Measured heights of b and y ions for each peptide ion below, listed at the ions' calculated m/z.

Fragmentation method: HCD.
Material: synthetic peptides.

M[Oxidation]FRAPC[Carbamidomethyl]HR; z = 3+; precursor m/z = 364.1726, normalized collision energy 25
```
> 156.59/81 [y2²⁺]
> 175.12/584 [y1]
> 226.11/41 [b3²⁺]
> 261.63/88 [b4²⁺]
> 285.13/198 [y4²⁺]
> 312.18/436 [y2]
> 320.65/29 [y5²⁺]
> 398.70/711 [y6²⁺]
> 451.21/85 [b3]
> 472.24/999 [y7²⁺]
> 522.25/145 [b4]
> 569.26/244 [y4]
> 640.30/44 [y5]
> 779.33/42 [b6]
```

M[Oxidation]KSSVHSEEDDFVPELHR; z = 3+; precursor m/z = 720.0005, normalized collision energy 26
```
> 175.12/43 [y1]
> 276.14/151 [b2]
> 326.18/384 [y5²⁺]
> 375.72/27 [y6²⁺]
> 451.71/30 [b8²⁺]
> 516.23/43 [b9²⁺]
> 573.74/77 [b10²⁺]
> 631.25/238 [b11²⁺]
> 651.36/999 [y5]
> 704.79/526 [b12²⁺]
> 736.84/27 [y12²⁺]
> 750.43/104 [y6]
> 754.32/604 [b13²⁺]
> 805.37/81 [y13²⁺]
> 897.49/77 [y7]
> 941.93/78 [y16²⁺]
> 1012.52/75 [y8]
> 1127.55/23 [y9]
> 1507.64/33 [b13]
```

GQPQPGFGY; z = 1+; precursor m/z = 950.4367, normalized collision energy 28
```
> 182.08/3 [y1]
> 186.09/21 [b2]
> 239.10/7 [y2]
> 283.14/11 [b3]
> 386.17/26 [y3]
> 411.20/20 [b4]
> 443.19/12 [y4]
> 508.25/5 [b5]
> 540.25/999 [y5]
> 565.27/11 [b6]
> 668.30/11 [y6]
> 712.34/57 [b7]
> 765.36/305 [y7]
> 769.36/16 [b8]
```

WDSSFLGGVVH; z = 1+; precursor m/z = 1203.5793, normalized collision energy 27
```
> 156.08/389 [y1]
> 255.15/395 [y2]
> 302.11/54 [b2]
> 354.21/165 [y3]
> 389.15/80 [b3]
> 411.24/515 [y4]
> 468.26/999 [y5]
> 476.18/69 [b4]
> 581.34/455 [y6]
> 623.25/87 [b5]
> 728.41/210 [y7]
> 736.33/155 [b6]
> 793.35/49 [b7]
> 815.44/128 [y8]
> 850.37/226 [b8]
> 902.47/733 [y9]
> 949.44/671 [b9]
> 1017.50/120 [y10]
> 1048.51/655 [b10]
```

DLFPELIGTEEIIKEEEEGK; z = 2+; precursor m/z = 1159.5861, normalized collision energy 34
```
> 147.11/67 [y1]
> 204.13/325 [y2]
> 229.12/999 [b2]
> 333.18/215 [y3]
> 376.19/392 [b3]
> 462.22/204 [y4]
> 473.24/128 [b4]
> 591.26/244 [y5]
> 602.28/206 [b5]
> 666.83/15 [y11²⁺]
> 715.37/312 [b6]
> 717.35/21 [y12²⁺]
> 720.30/345 [y6]
> 745.86/88 [y13²⁺]
> 802.41/100 [y14²⁺]
> 828.45/83 [b7]
> 848.40/580 [y7]
> 858.95/154 [y15²⁺]
> 885.47/31 [b8]
> 923.47/32 [y16²⁺]
> 961.48/356 [y8]
> 972.00/600 [y17²⁺]
> 1045.53/101 [y18²⁺]
> 1074.57/153 [y9]
> 1203.61/122 [y10]
> 1332.65/89 [y11]
> 1433.70/58 [y12]
> 1490.72/160 [y13]
```